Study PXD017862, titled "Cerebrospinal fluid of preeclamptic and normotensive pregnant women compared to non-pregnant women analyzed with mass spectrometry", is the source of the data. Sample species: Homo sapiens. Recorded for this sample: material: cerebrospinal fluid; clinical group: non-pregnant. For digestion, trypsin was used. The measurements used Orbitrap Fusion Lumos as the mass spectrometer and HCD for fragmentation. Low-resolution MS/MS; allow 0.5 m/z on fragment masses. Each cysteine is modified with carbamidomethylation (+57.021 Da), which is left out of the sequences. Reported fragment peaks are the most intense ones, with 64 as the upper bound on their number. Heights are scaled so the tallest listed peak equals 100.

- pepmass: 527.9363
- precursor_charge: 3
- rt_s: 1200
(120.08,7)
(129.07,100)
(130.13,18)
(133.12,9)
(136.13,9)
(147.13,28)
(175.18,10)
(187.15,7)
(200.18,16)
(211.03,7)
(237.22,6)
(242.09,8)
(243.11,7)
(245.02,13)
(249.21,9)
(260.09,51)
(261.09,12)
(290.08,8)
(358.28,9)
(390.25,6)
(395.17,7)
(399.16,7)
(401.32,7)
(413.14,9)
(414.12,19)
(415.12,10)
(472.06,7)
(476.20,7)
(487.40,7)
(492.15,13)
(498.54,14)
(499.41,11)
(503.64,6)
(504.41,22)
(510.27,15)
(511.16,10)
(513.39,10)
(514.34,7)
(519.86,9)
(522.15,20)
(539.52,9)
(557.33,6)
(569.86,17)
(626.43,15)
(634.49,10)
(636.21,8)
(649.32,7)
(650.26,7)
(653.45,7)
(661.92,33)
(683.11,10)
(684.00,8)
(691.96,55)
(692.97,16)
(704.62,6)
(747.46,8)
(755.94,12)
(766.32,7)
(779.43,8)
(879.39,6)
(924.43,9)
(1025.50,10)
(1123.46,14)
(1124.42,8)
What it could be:
  AKDQ(deam)LTCNKFDLK	high, 98%
PTMs: deamidation on Q4; Elemental formula: C68H112N18O23S; Monoisotopic mass: 1580.7868 Da; Cleavages seen: 8 of 12; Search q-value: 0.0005; Species: Homo sapiens; Observed mass: 1580.787 Da; Order taken from the database: C7-D11
Peak assignments:
m/z 120.08: immonium F
m/z 129.07: y1-H2O
m/z 147.13: y1
m/z 200.18: b2
m/z 242.09: y2-H2O
m/z 260.09: y2
m/z 513.39: y8²⁺
m/z 557.33: b5
m/z 569.86: y9²⁺
m/z 634.49: y10²⁺
m/z 661.92: b11²⁺
m/z 691.96: y11²⁺
m/z 755.94: y12²⁺
m/z 924.43: y7
m/z 1025.50: y8